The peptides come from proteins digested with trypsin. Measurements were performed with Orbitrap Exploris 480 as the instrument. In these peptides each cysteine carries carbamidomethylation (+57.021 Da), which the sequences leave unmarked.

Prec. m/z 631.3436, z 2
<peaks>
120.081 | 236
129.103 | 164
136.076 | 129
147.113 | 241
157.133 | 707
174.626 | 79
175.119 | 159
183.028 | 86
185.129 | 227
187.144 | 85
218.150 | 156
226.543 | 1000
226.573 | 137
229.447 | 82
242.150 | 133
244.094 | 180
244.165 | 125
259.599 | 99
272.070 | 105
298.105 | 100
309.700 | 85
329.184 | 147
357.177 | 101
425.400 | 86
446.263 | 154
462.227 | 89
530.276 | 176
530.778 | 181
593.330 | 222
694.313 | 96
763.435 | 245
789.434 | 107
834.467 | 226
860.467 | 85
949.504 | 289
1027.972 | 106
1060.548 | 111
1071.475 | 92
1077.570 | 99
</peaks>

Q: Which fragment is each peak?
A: y1 at 147.113 | y2 at 218.150 | y4 at 446.263 | y5 at 593.330 | y7 at 763.435 | y8 at 834.467 | y9 at 949.504 | y10 at 1077.570 | b2 at 185.129 | y1-H2O at 129.103 | y3-H2O at 329.184 | y10-H2O^2 at 530.276 | a2 at 157.133 | LQ internal at 242.150 | QD internal at 244.094 | LQD internal at 357.177 | F immonium at 120.081 | y10-H2O^2 isotope at 530.778

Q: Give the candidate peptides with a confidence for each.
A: ALQDAGLFVEAK (confidence 0.99)

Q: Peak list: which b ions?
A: b2.

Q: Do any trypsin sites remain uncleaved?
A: No site was missed.

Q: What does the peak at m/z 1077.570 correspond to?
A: The peak at m/z 1077.570 is the ion y10, which here means the last 10 residues (QDAGLFVEAK), charge 1+.